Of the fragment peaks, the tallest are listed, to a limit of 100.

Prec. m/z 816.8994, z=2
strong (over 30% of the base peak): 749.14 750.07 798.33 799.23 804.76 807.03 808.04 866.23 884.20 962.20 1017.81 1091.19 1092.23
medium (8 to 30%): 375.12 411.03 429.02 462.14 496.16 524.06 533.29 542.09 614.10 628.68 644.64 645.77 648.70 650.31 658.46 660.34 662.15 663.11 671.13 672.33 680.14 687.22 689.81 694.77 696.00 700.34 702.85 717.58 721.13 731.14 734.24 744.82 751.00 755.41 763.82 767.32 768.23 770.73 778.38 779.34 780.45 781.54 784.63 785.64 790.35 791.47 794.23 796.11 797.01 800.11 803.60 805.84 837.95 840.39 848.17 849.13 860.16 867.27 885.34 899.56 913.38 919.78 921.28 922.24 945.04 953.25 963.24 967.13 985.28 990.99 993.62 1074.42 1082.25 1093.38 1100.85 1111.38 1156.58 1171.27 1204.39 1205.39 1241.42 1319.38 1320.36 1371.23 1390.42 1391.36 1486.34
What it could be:
  ELADLENVSEASIDK (confidence 0.99)
Modifications: none
Formula: C68H113N17O29
Theoretical neutral mass: 1631.7890 Da
Precursor mass error: -2.9 ppm
Intensity explained: 45%
Cleavages seen: 10 of 14
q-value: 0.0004
Source protein: (+)-neomenthol dehydrogenase (KP509_24G009700, A0A8T2RV42)
Species: Ceratopteris richardii
Precursor neutral mass: 1631.784 Da
Order not fixed by the main ion series: E1-L2, E10-A11, S12-D14
Marked peaks:
  375.12 y3 or y7++
  411.03 b4-H2O
  429.02 b4
  462.14 y4
  524.06 b5-H2O
  542.09 b5
  660.34 y12++
  662.15 y6
  671.13 b6
  749.14 y7
  750.07 y7 iso1
  808.04 precursor-H2O++
  848.17 y8
  849.13 y8 iso1
  866.23 b8-H2O
  867.27 b8-H2O iso1
  884.20 b8
  885.34 b8 iso1
  953.25 b9-H2O
  962.20 y9
  963.24 y9 iso1
  1082.25 b10-H2O
  1091.19 y10
  1092.23 y10 iso1
  1171.27 b11
  1204.39 y11
  1205.39 y11 iso1
  1241.42 b12-NH3
  1319.38 y12
  1320.36 y12 iso1
  1390.42 y13
  1486.34 b14

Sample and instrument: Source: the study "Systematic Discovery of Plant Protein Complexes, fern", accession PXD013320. This one is from Ceratopteris richardii. Sample conditions: run type: fraction series; material: frond extract; extract: native extract, size exclusion chromatography. The enzyme used for digestion was trypsin. Run on Orbitrap Fusion. Fragment masses are of low resolution, good to about 0.5 m/z.